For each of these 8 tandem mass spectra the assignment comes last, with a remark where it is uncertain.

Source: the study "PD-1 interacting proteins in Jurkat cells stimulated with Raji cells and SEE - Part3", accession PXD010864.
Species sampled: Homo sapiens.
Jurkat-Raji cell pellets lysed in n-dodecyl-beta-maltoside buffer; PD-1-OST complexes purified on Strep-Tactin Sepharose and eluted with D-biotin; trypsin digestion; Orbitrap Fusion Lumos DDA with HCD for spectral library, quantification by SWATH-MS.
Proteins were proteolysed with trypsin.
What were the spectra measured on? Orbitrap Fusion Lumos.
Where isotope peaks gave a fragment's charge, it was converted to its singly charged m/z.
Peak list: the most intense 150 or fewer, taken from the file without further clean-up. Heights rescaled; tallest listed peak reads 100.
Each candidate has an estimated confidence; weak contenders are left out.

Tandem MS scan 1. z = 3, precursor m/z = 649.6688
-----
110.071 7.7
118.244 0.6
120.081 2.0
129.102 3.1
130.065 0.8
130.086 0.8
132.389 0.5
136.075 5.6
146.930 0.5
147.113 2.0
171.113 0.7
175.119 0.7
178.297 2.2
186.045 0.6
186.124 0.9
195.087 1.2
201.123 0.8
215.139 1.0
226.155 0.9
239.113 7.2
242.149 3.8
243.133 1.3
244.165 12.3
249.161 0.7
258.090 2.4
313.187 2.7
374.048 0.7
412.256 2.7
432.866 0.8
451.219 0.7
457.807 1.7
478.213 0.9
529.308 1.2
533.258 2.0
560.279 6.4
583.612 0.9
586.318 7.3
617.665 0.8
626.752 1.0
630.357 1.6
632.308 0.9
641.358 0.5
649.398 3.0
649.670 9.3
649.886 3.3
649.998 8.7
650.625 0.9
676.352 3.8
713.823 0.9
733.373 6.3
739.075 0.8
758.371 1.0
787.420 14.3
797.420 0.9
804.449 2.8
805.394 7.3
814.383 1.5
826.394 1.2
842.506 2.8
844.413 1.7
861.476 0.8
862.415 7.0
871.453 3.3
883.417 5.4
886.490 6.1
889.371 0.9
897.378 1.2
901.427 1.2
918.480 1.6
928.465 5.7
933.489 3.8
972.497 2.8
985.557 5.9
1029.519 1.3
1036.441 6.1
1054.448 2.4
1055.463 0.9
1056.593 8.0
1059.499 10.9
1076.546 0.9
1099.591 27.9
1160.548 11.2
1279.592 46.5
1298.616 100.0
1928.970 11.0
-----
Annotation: 129.102 = b2^2; 130.086 = y1-NH3; 147.113 = y1; 201.123 = y2-NH3; 586.318 = b5; 649.670 = p^3; 676.352 = y6; 758.371 = b6; 805.394 = y7; 871.453 = b7; 918.480 = y8; 928.465 = b8; 1029.519 = b9; 1076.546 = y10
Sequence: KKVDDD[+57.0215]LGTIESLEEAK
Probability: 0.20
Also possible: KKVDDDLGTIESLE[+57.0215]EAK (prob. 0.05); KKVDDDLGTIESLEE[+57.0215]AK (prob. 0.05)
The peaks do not settle the modification site.
Observed mass: 1945.985 Da

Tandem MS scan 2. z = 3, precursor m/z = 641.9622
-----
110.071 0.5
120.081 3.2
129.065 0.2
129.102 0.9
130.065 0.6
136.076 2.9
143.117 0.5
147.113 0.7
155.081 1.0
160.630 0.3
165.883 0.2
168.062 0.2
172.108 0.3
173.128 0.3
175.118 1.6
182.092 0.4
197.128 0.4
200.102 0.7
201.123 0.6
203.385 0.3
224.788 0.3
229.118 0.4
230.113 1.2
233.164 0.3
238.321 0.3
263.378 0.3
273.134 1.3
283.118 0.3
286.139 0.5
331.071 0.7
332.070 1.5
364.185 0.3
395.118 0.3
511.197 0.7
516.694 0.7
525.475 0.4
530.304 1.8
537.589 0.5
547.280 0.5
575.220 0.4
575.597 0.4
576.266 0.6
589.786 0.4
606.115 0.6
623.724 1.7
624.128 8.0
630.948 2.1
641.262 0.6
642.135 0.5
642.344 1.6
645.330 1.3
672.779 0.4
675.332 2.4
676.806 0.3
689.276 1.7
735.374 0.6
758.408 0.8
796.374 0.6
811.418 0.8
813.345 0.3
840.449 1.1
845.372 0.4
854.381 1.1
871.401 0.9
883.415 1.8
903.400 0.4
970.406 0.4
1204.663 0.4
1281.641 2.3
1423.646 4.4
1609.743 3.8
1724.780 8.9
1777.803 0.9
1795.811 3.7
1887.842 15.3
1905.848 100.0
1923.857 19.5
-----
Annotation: 172.108 = a2; 175.118 = y1; 182.092 = b2-H2O; 200.102 = b2; 530.304 = y4; 575.597 = y15^3; 645.330 = y5; 676.806 = y11^2; 758.408 = y6; 854.381 = b9-NH3; 1423.646 = y12; 1609.743 = y14; 1724.780 = y15; 1777.803 = y16-H2O; 1795.811 = y16; 1923.857 = p
Sequence: QADSVAELGEQIDNLQR with a calcium ion in place of two protons (+37.947 Da) (unlocalised)
Probability: 0.40
Also possible: nothing close
Observed mass: 1922.865 Da

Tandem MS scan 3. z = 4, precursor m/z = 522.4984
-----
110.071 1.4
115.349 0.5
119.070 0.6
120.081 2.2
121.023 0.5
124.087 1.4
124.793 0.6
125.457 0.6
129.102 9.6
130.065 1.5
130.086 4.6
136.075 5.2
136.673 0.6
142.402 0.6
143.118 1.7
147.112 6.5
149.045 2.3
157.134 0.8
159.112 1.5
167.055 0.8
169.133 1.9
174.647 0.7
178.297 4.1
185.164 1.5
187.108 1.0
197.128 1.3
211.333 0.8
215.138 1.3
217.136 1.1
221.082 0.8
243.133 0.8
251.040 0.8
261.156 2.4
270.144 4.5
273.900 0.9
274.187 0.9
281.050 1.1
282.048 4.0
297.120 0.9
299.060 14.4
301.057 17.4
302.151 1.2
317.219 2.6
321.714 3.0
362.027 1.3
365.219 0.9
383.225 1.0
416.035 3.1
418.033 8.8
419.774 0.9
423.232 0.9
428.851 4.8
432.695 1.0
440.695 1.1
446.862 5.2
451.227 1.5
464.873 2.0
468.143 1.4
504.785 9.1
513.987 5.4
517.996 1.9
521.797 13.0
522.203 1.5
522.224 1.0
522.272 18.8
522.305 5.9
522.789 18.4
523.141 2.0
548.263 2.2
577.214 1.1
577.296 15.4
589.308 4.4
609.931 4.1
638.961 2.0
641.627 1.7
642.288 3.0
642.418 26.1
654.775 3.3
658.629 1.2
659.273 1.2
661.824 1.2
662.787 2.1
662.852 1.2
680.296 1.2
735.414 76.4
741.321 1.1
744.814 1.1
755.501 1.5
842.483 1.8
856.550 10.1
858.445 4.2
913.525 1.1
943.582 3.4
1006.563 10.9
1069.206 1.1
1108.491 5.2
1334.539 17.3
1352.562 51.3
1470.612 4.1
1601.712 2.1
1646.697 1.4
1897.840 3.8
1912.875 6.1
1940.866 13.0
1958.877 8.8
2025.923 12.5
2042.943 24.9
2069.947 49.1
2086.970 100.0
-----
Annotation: 120.081 = b3-H2O^2; 129.102 = y1-H2O; 130.086 = y1-NH3; 147.112 = y1; 159.112 = y3^2; 317.219 = y3; 517.996 = p-H2O^4; 609.931 = b16^3; 680.296 = y11^2; 735.414 = y6; 741.321 = b13-H2O^2; 744.814 = y12^2; 1108.491 = b10; 1352.562 = b12; 1470.612 = y12-H2O; 1601.712 = y13; 1912.875 = a17; 1940.866 = b17; 1958.877 = y17; 2086.970 = p
Sequence: KAGTQIENIDEDFRDGLK with a calcium ion in place of two protons (+37.947 Da) (unlocalised)
Probability: 0.90
Also possible: nothing close
Observed mass: 2085.964 Da

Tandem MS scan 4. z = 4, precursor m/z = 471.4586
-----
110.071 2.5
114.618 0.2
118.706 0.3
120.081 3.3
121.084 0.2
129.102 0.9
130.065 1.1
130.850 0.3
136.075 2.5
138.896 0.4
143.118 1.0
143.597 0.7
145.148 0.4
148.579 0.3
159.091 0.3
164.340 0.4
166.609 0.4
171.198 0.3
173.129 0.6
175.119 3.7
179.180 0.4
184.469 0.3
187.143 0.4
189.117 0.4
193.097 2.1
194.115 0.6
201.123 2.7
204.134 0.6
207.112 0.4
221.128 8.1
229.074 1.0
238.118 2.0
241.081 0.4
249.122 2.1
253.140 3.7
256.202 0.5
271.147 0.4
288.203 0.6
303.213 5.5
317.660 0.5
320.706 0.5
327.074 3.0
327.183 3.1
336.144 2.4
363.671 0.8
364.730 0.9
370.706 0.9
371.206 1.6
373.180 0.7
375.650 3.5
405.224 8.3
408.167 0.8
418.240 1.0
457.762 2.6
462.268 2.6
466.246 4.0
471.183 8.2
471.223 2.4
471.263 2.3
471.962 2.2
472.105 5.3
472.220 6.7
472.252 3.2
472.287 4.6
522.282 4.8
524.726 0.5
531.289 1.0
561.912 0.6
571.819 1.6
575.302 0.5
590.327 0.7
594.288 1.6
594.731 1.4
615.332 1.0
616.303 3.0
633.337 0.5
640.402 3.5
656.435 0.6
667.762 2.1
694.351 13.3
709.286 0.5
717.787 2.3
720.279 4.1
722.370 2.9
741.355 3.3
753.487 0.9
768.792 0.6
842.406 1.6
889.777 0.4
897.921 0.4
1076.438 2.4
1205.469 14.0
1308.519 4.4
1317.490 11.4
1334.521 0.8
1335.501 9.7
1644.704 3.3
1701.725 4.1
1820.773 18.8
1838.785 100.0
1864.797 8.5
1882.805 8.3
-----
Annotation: 110.071 = imm H; 120.081 = imm F; 121.084 = imm F iso1; 143.597 = y2-NH3^2; 175.119 = y1; 253.140 = y4^2; 303.213 = y2; 317.660 = y5^2; 373.180 = y6-H2O^2; 418.240 = y3; 616.303 = y5-H2O; 717.787 = y11^2; 1317.490 = y10-H2O; 1335.501 = y10; 1644.704 = y13; 1882.805 = p
Sequence: HTPLVEFEEEESDKR with a calcium ion in place of two protons (+37.947 Da); the site is not settled
Probability: 0.40
Also possible: nothing close
Observed mass: 1881.805 Da

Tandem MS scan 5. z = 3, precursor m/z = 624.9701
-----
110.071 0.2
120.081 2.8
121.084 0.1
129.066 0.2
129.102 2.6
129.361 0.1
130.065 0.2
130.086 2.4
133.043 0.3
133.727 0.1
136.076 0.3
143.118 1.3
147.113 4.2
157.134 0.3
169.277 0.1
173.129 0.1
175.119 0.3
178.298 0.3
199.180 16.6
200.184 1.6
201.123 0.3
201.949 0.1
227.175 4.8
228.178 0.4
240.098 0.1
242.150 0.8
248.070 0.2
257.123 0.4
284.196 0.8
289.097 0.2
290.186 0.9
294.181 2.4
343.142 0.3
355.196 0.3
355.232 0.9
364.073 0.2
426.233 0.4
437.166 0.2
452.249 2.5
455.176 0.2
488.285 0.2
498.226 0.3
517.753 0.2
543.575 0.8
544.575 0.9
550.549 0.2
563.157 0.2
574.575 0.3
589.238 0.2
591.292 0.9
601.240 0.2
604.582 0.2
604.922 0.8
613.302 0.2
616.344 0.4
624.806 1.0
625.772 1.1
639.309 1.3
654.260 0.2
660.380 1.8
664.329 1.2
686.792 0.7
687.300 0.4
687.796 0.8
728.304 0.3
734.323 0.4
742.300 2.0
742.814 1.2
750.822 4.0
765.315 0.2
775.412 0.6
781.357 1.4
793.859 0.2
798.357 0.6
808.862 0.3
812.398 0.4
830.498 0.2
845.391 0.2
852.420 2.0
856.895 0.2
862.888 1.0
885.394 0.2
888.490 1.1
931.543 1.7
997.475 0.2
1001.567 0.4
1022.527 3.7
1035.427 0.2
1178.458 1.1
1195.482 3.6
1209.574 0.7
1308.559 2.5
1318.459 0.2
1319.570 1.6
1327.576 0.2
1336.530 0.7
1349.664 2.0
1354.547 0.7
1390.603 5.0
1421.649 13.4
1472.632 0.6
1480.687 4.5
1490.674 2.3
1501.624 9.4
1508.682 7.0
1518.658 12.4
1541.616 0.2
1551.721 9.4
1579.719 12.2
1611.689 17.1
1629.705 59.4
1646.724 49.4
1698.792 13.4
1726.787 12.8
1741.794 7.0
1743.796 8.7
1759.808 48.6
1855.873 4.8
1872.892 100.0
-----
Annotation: 120.081 = imm F; 121.084 = imm F iso1; 129.066 = internal AG; 129.102 = y1-H2O; 130.086 = y1-NH3; 147.113 = y1; 199.180 = a2; 200.184 = a2 iso1; 227.175 = b2; 228.178 = b2 iso1; 242.150 = internal IQ; 257.123 = internal QQ; 294.181 = y2; 355.232 = b3; 452.249 = y4; 1035.427 = y8; 1319.570 = y11; 1390.603 = y12; 1421.649 = b12; 1480.687 = a13; 1490.674 = b13-H2O; 1508.682 = b13; 1518.658 = y13; 1551.721 = a14; 1579.719 = b14; 1629.705 = y14-NH3; 1646.724 = y14; 1698.792 = a15; 1726.787 = b15; 1741.794 = y15-H2O; 1759.808 = y15; 1872.892 = p
Sequence: IIQQAGQVWFPDSAFK, carrying a calcium ion in place of two protons (+37.947 Da) at an undetermined site
Probability: 0.90
Also possible: nothing close
Observed mass: 1871.888 Da

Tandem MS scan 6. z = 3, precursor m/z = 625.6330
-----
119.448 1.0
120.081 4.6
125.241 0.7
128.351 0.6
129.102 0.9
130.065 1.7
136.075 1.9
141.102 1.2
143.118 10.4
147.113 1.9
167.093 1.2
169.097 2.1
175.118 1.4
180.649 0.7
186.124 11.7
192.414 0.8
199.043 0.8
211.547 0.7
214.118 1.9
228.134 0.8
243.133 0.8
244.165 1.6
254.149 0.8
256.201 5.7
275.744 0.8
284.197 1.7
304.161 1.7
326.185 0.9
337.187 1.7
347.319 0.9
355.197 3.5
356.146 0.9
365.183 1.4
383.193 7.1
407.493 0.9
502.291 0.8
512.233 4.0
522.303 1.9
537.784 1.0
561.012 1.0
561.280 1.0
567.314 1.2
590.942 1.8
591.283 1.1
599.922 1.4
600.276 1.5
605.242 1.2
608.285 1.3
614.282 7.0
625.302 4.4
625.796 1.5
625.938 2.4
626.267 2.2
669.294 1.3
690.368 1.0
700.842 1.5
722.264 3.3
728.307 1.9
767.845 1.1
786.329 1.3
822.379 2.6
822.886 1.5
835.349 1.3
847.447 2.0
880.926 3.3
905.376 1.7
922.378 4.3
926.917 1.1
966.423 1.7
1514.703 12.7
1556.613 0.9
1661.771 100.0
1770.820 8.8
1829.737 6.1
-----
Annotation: -
Sequence: no peptide assigned
Observed mass: 1873.877 Da

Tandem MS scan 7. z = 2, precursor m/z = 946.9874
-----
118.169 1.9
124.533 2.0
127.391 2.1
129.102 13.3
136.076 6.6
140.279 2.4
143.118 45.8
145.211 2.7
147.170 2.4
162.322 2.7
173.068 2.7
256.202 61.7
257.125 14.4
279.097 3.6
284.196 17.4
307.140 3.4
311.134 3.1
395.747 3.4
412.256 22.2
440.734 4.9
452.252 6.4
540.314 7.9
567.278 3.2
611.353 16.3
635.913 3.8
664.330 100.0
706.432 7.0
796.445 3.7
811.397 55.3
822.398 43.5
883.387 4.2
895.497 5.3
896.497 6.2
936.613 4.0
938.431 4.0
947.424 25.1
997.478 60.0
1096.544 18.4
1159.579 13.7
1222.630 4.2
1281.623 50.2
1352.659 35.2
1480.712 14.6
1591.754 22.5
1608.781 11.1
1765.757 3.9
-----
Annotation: -
Sequence: no reliable match
Observed mass: 1891.960 Da

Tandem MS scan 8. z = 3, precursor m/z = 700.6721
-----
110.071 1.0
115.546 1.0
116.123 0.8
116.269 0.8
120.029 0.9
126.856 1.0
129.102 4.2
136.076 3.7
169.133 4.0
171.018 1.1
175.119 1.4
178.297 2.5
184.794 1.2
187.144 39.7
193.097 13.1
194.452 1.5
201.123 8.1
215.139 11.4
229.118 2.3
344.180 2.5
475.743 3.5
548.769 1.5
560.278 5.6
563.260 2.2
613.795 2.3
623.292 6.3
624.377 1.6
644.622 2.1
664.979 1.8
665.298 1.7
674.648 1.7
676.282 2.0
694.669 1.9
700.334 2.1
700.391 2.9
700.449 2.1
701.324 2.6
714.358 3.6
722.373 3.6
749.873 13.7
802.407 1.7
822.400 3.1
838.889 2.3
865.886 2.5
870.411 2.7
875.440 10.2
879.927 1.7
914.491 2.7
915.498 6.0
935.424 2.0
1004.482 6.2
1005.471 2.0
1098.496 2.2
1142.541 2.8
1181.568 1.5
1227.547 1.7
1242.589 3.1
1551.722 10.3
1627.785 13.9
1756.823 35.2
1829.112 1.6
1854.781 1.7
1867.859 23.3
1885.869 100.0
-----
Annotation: 110.071 = imm H; 175.119 = y1; 187.144 = a2; 215.139 = b2; 344.180 = b3; 548.769 = b9^2; 563.260 = y4; 694.669 = p-H2O^3; 714.358 = y11^2; 749.873 = y12^2; 870.411 = y14-NH3^2; 875.440 = y7; 1004.482 = y8; 1242.589 = y10; 1627.785 = y13; 1756.823 = y14; 1867.859 = y15-H2O; 1885.869 = y15
Sequence: TLEEEAK[+57.0215]THEAQIQEMR
Probability: 0.65
Also possible: TLEEEAKTH[+57.0215]EAQIQEMR (prob. 0.10)
The peaks do not settle the modification site.
Observed mass: 2098.994 Da